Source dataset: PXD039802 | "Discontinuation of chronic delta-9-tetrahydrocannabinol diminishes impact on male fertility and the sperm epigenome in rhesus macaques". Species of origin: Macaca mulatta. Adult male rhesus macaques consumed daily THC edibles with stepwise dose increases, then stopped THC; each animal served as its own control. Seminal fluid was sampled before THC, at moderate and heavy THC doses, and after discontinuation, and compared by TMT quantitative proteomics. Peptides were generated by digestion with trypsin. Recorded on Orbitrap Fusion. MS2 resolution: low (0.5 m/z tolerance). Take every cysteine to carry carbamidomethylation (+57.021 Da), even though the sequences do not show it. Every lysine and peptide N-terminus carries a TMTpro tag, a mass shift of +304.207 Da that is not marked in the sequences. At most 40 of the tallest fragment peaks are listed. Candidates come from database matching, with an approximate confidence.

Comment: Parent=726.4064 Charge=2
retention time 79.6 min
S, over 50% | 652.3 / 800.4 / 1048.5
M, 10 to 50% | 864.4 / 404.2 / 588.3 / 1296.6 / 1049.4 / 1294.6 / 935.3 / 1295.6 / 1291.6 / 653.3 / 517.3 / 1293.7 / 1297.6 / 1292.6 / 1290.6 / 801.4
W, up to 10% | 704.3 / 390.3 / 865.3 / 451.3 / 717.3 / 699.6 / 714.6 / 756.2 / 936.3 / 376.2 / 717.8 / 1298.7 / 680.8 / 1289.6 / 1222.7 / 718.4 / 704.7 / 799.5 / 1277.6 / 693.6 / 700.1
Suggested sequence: VLAPDAFVCR
Match confidence: 0.98
Not ruled out: none found
Elemental formula: C59[13C]7H107N15[15N]2O17S
Theoretical neutral mass: 1450.7927 Da
Cleavages seen: 5 of 9
Precursor neutral mass: 1450.798 Da
Peak identities: y5 (652.3) | b5 (800.4) | y9 (1048.5) | y7 (864.4) | b1 (404.2) | b3 (588.3) | y9 M+1 (1049.4) | y8 (935.3) | y5 M+1 (653.3) | b2 (517.3) | b5 M+1 (801.4) | y7 M+1 (865.3) | p-18(2+) (717.3) | y8 M+1 (936.3) | a1 (376.2) | b9 (1277.6)